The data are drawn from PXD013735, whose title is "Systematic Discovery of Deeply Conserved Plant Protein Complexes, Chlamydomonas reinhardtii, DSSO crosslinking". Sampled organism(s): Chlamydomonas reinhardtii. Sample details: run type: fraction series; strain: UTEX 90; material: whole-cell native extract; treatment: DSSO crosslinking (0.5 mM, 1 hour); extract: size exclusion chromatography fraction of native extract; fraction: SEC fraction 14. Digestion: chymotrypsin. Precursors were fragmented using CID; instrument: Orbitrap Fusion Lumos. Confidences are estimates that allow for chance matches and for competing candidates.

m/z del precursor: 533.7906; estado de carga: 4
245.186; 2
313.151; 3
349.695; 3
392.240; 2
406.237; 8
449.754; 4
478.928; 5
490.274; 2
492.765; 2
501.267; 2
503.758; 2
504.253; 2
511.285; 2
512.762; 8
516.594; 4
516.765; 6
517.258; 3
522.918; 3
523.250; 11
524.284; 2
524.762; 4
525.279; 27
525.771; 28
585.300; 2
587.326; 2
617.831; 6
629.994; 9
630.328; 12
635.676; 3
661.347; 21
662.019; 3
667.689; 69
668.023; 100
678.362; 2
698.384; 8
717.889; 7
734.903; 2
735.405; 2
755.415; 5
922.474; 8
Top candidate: IRGEEIISGAQRVHDPELL 0.90
Modified residues: none
Formula: C92H154N28O30
Theoretical neutral mass: 2131.1386 Da
Intensity explained: 65%
Bonds covered: 6 of 18
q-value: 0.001
Protein: aspartate--tRNA ligase (CHLRE_06g279150v5, A8J1X8)
Position in protein: 464-482
Organism: Chlamydomonas reinhardtii
Stretches of unproven order: I1-E5, G9-E17
Interpreted peaks: 245.186 [y2], 617.831 [y11^2], 661.347 [y12^2], 717.889 [y13^2], 478.928 [y13^3], 585.300 [b5], 698.384 [b6], 349.695 [b6^2], 406.237 [b7^2], 449.754 [b8^2], 629.994 [b17^3], 667.689 [b18^3], 630.328 [b17^3+i], 668.023 [b18^3+i]